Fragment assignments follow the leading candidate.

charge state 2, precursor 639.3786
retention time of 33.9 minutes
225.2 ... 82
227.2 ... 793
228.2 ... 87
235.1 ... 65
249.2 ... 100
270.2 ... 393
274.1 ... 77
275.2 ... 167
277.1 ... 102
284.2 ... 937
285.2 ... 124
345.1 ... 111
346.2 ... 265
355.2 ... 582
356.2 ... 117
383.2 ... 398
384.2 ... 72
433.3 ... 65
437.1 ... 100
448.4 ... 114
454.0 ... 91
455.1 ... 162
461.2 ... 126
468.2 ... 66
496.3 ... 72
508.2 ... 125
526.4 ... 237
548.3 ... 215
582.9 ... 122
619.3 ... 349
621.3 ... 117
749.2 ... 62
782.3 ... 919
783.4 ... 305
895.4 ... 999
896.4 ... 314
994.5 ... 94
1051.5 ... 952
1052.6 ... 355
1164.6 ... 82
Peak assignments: {"275.2": "y2+", "346.2": "y3+", "461.2": "y4+", "548.3": "y5+", "619.3": "y6+", "782.3": "y7+", "895.4": "y8+", "448.4": "y8++", "994.5": "y9+", "1051.5": "y10+", "526.4": "y10++", "1164.6": "y11+", "582.9": "y11++", "227.2": "b2+", "284.2": "b3+", "383.2": "b4+", "496.3": "b5+", "355.2": "a4+", "468.2": "a5+", "384.2": "b4+ 13C", "783.4": "y7+ 13C", "896.4": "y8+ 13C", "1052.6": "y10+ 13C"}
Suggested sequence: LLGVIYASDAKK
Certainty: secure, 99%
Other contenders: nothing close
Modified residues: none
Chemical formula: C59H100N14O17
Calculated mass: 1276.7391 Da
Precursor mass error: +2.8 ppm
Cleavages seen: 10 of 11
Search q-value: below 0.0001
Protein's organism: Bacillus subtilis
Measured neutral mass: 1276.743 Da
Residues whose order the peaks leave open: none

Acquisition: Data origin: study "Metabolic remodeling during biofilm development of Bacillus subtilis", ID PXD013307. Species sampled: Bacillus subtilis subsp. subtilis NCIB 3610 = ATCC 6051 = DSM 10. Sample details: strain: NCIB 3610; material: pellicle biofilm cells; time: 32 h. The proteins underwent trypsin digestion. Fragmentation type: HCD. Low-resolution MS/MS; allow 0.5 m/z on fragment masses.